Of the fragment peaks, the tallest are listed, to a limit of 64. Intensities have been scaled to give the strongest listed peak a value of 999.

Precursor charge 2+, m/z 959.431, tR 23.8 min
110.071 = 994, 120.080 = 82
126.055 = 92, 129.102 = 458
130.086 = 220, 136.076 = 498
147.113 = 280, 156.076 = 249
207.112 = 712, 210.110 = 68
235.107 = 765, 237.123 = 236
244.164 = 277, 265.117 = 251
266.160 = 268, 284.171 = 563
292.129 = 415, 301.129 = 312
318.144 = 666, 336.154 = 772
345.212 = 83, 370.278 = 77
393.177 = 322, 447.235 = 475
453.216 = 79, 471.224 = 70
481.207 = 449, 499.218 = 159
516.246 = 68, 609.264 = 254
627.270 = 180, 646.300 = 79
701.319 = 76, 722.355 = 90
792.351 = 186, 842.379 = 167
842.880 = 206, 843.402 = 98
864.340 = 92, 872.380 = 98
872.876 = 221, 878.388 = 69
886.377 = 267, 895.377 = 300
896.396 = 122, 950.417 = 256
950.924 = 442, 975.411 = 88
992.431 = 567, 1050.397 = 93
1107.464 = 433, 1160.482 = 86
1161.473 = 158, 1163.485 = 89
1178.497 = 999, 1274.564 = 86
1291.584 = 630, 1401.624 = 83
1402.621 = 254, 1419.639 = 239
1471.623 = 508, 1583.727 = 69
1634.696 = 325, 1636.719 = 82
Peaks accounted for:
147.113  y1
284.171  y2
447.235  y3
992.431  y7
1107.464  y8
1178.497  y9
1291.584  y10
646.300  y10^2+
1419.639  y11
842.379  y13^2+
235.107  b2
336.154  b3
499.218  b4
627.270  b5
1471.623  b12
1634.696  b13
886.377  b14^2+
129.102  y1-H2O
130.086  y1-NH3
266.160  y2-H2O
975.411  y7-NH3
1160.482  y9-H2O
1161.473  y9-NH3
1274.564  y10-NH3
1401.624  y11-H2O
1402.621  y11-NH3
701.319  y11-H2O^2+
318.144  b3-H2O
481.207  b4-H2O
609.264  b5-H2O
722.355  b6-H2O
207.112  a2
471.224  a4
950.417  prec-H2O^2+
950.924  prec-NH3^2+
237.123  int TY-CO
265.117  int TY
292.129  int YQ
301.129  int YH
393.177  int TYQ
110.071  H immonium
120.080  F immonium
136.076  Y immonium
842.880  y13^2+ isotope
Candidates, best first:
* SFTYQIADC(cam)NRDYHK - 99%
Calculated monoisotopic mass: 1916.8475 Da | Share of listed intensity explained: 86% | Cleavages seen: 10 of 14 | Protein match: Cubilin (CUBN, O60494) | Residues: 3387-3401 | Protein's organism: Homo sapiens | Order not shown by the fragments: S1-F2, C9-D12

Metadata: The sample under study is from Homo sapiens. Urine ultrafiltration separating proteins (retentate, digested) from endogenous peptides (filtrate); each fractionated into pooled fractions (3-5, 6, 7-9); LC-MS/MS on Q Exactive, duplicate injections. Conditions of this sample: material: urine; clinical group: healthy; extract: protein fraction (ultrafiltration retentate, digested); fraction: fraction 7-9; method: LC-MS/MS, Q Exactive. MS/MS fragmentation: HCD.